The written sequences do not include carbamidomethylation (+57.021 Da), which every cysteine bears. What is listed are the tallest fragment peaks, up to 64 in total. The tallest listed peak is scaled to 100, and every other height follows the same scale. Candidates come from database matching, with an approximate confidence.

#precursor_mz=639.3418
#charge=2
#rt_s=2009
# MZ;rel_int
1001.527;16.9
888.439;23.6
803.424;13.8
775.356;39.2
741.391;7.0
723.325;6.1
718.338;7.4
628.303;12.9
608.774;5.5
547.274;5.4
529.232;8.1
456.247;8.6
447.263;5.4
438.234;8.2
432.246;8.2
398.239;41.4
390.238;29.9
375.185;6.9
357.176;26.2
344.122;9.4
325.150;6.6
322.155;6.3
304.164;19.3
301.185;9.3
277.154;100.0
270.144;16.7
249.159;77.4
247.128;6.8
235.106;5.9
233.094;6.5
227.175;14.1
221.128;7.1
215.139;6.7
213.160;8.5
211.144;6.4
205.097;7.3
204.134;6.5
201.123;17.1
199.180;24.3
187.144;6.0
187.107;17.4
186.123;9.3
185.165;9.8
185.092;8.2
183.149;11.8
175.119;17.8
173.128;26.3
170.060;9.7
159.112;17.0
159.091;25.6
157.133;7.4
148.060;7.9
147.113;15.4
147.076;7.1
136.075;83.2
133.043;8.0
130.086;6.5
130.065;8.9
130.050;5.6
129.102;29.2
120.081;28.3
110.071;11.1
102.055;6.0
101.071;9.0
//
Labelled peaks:
102.06  imm E
130.05  y(1)-H2O
136.08  imm Y
148.06  y(1)
186.12  int GK
199.18  int LL-CO
227.18  int LL
247.13  y(2)
249.16  a(2)
277.15  b(2)
322.16  y(6)-H2O++
344.12  int GGND
390.24  b(3)
432.25  y(4)
547.27  y(5)
718.34  y(7)
775.36  y(8)
888.44  y(9)
1001.53  y(10)
Peptide: YLLLGGNDGKVE (0.99)
Calculated monoisotopic mass: 1276.6663 Da; Precursor mass error: +2.1 ppm; Explained intensity: 46%; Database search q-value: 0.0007; Observed mass: 1276.669 Da

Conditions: The sample under study is from Arabidopsis thaliana. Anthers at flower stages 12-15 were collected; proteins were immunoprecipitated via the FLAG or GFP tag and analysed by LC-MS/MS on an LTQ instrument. Sample details: material: anthers; time: flower stage 12-15; genotype: QQS overexpression (35S:QQS-Flag); extract: anti-FLAG immunoprecipitation. Peptides were generated by digestion with trypsin. Recorded with HCD fragmentation (instrument: LTQ).